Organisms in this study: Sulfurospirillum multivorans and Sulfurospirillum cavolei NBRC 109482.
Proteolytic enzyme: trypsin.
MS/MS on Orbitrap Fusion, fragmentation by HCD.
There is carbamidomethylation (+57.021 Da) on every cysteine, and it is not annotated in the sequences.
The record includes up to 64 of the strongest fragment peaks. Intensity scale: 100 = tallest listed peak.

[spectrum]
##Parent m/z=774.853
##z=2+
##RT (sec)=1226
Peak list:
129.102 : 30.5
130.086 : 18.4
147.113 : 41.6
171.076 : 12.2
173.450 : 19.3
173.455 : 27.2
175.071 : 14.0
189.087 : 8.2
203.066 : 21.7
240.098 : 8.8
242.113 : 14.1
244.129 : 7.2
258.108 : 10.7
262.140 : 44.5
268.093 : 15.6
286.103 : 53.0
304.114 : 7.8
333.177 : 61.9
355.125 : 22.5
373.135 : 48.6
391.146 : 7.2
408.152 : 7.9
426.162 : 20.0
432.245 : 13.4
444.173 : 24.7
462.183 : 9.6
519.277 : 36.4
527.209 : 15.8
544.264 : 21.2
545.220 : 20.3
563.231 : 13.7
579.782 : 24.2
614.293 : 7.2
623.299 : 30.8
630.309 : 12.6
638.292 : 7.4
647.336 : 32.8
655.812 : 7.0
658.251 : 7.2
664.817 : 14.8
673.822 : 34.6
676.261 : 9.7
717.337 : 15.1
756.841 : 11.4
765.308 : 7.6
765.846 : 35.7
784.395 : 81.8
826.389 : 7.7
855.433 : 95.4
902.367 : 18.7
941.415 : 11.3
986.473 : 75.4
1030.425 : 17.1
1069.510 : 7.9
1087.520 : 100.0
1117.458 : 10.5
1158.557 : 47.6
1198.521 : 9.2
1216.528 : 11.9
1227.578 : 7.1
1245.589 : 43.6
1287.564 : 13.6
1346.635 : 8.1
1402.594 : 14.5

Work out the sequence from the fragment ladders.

The precursor at m/z 774.853 with charge 2+ has a neutral mass of 1547.691 Da.

The y ions, taken from the C-terminus, build up from water plus a proton (19.018):
y1 147.113: +128.095 = K
y2 262.140: +115.027 = D
y3 333.177: +71.037 = A
y4 432.245: +99.068 = V
y5 519.277: +87.032 = S
y6 647.336: +128.059 = Q
y7 784.395: +137.059 = H
y8 855.433: +71.038 = A
y9 986.473: +131.040 = M
y10 1087.520: +101.047 = T
y11 1158.557: +71.037 = A
y12 1245.589: +87.032 = S
y13 1346.635: +101.046 = T
End of the y ladder to MH+: 202.06 = maybe A + M, or D + S; order not shown

Starting from a proton (1.007), the b series reads from the N-terminus:
b2 203.066: +202.059 = maybe A + M, or D + S; order not shown
b3 304.114: +101.048 = T
b4 391.146: +87.032 = S
b5 462.183: +71.037 = A
b6 563.231: +101.048 = T
b8 765.308: +202.077 = maybe A + M, or D + S, or T + T; order not shown
b9 902.367: +137.059 = H
b10 1030.425: +128.058 = Q
b11 1117.458: +87.033 = S
b12 1216.528: +99.070 = V
b13 1287.564: +71.036 = A
b14 1402.594: +115.030 = D
Beyond the last b ion, up to the whole peptide (MH+, less water): 128.09 = K

Together the steps give [202.059]TSATMAHQSVADK, with each open stretch written as its mass.

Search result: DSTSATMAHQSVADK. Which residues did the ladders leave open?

202.059 Da is DS, whose residues add up to 202.059.
Total: 1547.689 Da calculated, 1547.691 Da from the precursor.

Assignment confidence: 99%
Assigned peaks: 129.102 (y1-18) | 130.086 (y1-17) | 147.113 (y1) | 171.076 (int(ST-18)) | 175.071 (a2) | 189.087 (int(ST)) | 203.066 (b2) | 244.129 (y2-18) | 262.140 (y2) | 286.103 (b3-18) | 304.114 (b3) | 333.177 (y3) | 373.135 (b4-18) | 391.146 (b4) | 432.245 (y4) | 444.173 (b5-18) | 462.183 (b5) | 519.277 (y5) | 544.264 (y10^2) | 545.220 (b6-18) | 563.231 (b6) | 579.782 (y11^2) | 614.293 (y12-18^2) | 623.299 (y12^2) | 630.309 (y6-17) | 647.336 (y6) | 664.817 (y13-18^2) | 673.822 (y13^2) | 676.261 (b7-18) | 717.337 (y14^2) | 765.308 (b8) | 765.846 (parent-18^2) | 784.395 (y7) | 855.433 (y8) | 902.367 (b9) | 986.473 (y9) | 1030.425 (b10) | 1069.510 (y10-18) | 1087.520 (y10) | 1117.458 (b11) | 1158.557 (y11) | 1198.521 (b12-18) | 1216.528 (b12) | 1227.578 (y12-18) | 1245.589 (y12) | 1287.564 (b13) | 1346.635 (y13) | 1402.594 (b14)